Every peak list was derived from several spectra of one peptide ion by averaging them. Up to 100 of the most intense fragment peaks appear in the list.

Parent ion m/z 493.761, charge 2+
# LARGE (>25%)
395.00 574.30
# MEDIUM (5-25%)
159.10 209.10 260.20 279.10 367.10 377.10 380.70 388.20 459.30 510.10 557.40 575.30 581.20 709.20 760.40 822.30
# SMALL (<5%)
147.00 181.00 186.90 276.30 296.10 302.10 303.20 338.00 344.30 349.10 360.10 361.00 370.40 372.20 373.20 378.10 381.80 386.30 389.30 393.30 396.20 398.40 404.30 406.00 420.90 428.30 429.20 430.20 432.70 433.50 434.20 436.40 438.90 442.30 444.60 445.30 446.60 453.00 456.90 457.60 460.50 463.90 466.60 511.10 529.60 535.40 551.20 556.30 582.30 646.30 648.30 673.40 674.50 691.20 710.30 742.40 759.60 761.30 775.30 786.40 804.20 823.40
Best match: EPSVDAQLK (confidence 0.99)
Mods: none
Molecular formula: C42H71N11O16
Bonds covered: 7 of 8
Source protein: Uncharacterized protein C11D3.15 (SPAC11D3.15, Q10094)
Species: Schizosaccharomyces pombe
Order not fixed by the main ion series: E1-P2
Ion assignments: y1 = 147.00, y2 = 260.20, y3 = 388.20, y4 = 459.30, y5 = 574.30, y6 = 673.40, y7 = 760.40, y7²⁺ = 380.70, y5-H2O = 556.30, b2-H2O = 209.10, b3-H2O = 296.10, b5-H2O = 510.10, b6-H2O = 581.20, b7-H2O = 709.20, b8-H2O = 822.30, y3 M+1 = 389.30, b5-H2O M+1 = 511.10, y5 M+1 = 575.30, b6-H2O M+1 = 582.30, y6 M+1 = 674.50, y7 M+1 = 761.30

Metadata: Taxonomy: Schizosaccharomyces pombe. How were the ions fragmented? By CID. Fragment tolerance: 0.5 m/z.